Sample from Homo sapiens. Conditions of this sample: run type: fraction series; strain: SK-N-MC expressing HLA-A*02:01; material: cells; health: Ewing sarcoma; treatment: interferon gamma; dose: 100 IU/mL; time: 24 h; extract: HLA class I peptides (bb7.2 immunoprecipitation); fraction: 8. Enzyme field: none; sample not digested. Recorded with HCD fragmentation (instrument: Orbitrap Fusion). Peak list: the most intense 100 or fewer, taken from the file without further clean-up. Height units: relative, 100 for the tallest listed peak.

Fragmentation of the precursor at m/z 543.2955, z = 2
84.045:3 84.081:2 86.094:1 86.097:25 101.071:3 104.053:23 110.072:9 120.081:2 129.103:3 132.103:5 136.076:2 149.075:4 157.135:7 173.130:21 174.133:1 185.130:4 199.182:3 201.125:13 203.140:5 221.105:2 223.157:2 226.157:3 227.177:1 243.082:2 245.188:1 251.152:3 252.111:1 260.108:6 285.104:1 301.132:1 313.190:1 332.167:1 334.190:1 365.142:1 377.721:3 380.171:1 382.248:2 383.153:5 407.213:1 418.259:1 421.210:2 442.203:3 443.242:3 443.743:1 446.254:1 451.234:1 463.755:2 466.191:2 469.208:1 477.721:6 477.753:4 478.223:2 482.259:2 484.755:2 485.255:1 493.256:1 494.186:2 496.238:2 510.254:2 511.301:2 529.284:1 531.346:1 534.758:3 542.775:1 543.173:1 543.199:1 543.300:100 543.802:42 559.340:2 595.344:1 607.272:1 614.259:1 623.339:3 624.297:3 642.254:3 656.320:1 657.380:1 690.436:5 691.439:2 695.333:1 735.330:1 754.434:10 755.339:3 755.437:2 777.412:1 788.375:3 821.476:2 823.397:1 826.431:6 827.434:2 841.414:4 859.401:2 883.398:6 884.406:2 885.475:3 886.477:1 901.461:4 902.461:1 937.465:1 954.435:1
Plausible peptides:
- SLMPKM[Oxidation]HLL (0.99)
Modifications: oxidation on M6; Molecular formula: C48H84N12O12S2; Protein match: Transmembrane protein 59 (TMEM59, Q9BXS4); Position in protein: 133-141; Observed mass: 1084.576 Da; Order not fixed by the main ion series: S1-L2
Peak assignments:
* 543.30 = parent++
* 543.80 = parent++ isotope
* 86.10 = imm. L/I
* 104.05 = imm. M
* 173.13 = a2+
* 201.13 = b2+
* 754.43 = y6+
* 110.07 = imm. H
* 132.10 = y1+
* 690.44 = y6-CH4SO+
* 477.75 = b8++
* 841.41 = b7+
* 377.72 = y6++
* 443.24 = y7++
* 251.15 = internal-HL
* 623.34 = internal-PKM[Oxidation]HL
* 885.48 = y7+
* 226.16 = internal-PK
* 755.44 = y6+ isotope
* 511.30 = parent-CH4SO++
* 382.25 = y3+
* 223.16 = internal-HL-CO
* 421.21 = b7++
* 821.48 = y7-CH4SO+
* 510.25 = internal-PKM[Oxidation]H
* 691.44 = y6-CH4SO+ isotope
* 84.08 = imm. K-NH3
* 285.10 = internal-M[Oxidation]H
* 245.19 = y2+
* 443.74 = y7++ isotope
* 332.17 = b3+
* 937.47 = b8-NH3+
* 777.41 = b7-CH4SO+
* 529.28 = y4+
* 227.18 = y2-H2O+
* 174.13 = a2+ isotope
* 886.48 = y7+ isotope
* 823.40 = b7-H2O+
* 657.38 = y5+